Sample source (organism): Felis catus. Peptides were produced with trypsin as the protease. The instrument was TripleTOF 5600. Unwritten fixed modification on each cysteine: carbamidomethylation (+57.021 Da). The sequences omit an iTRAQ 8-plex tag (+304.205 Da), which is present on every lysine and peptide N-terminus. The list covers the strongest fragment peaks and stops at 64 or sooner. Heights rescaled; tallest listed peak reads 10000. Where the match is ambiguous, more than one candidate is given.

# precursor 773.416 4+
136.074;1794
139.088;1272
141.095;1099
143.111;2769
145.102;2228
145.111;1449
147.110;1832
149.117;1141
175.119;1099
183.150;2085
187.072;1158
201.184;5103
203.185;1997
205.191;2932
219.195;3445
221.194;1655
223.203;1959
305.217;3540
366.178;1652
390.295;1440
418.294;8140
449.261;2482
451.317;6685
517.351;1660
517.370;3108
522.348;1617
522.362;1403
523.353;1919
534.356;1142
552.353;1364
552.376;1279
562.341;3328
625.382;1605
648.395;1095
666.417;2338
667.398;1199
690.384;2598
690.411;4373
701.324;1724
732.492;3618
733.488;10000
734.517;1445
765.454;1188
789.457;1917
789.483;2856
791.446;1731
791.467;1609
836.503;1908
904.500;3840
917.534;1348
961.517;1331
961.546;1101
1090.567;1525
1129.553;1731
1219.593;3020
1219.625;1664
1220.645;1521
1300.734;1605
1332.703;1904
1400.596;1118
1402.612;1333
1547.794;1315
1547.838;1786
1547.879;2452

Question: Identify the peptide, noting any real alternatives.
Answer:
- GSIQVDGEELVSGQSPGPNVAVNTK, 99%

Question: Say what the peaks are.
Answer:
  451.317 y1+
  690.411 b4+
  904.500 b6+
  562.341 b3+
  789.483 b5+
  449.261 b2+
  666.417 y3+
  836.503 y5+
  1332.703 b10+
  1219.625 b9+
  366.178 int. PGPN
  1300.734 y10+
  1090.567 b8+
  961.517 b7+
  552.376 y2+
  534.356 a3+
  648.395 y3-H2O+

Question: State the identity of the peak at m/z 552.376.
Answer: The ion at m/z 552.376 is y2+, corresponding to the last 2 residues (TK), charge 1+.

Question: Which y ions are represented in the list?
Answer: y1, y2, y3, y5 and y10.

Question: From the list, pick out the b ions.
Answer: b2, b3, b4, b5, b6, b7, b8, b9 and b10.